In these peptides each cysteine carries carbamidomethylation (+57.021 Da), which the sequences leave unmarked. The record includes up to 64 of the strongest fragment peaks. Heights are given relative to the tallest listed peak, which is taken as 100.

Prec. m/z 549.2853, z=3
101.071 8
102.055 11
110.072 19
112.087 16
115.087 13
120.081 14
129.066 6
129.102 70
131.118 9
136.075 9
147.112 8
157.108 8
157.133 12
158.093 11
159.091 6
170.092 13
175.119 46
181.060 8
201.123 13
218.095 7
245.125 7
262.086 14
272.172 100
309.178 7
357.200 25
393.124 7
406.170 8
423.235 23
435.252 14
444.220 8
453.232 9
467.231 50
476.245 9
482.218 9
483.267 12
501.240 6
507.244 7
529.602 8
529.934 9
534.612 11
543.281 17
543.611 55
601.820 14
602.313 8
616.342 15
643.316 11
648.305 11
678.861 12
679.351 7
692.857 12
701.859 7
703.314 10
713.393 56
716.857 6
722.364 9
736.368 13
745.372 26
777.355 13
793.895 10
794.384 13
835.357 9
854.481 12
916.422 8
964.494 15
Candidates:
  RGTEGFERPPASVSR [99%]
Formula: C69H112N24O23 | Intensity explained: 47% | Bonds covered: 12 of 14 | Protein: Uncharacterized protein SPEM2 (SPEM2, Q0P670) | Protein positions: 316-330 | Taxon: Homo sapiens
Labelled peaks: 175.119 is y1+; 616.342 is y6+; 713.393 is y7+; 357.200 is y7++; 435.252 is y8++; 601.820 is y11++; 716.857 is y13++; 745.372 is y14++; 158.093 is b3++; 444.220 is b4+; 501.240 is b5+; 648.305 is b6+; 777.355 is b7+; 467.231 is b8++; 643.316 is b12++; 692.857 is b13++; 736.368 is b14++; 157.108 is y1-H2O+; 245.125 is y2-NH3+; 916.422 is b8-NH3+; 507.244 is b9-NH3++; 543.281 is p-H2O+++; 543.611 is p-NH3+++; 102.055 is imm E; 112.087 is imm R-NH3; 120.081 is imm F

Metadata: Species sampled: Homo sapiens. Sample conditions: material: ejaculated spermatozoa. Protease for the digest: trypsin. Fragment ions were generated by HCD.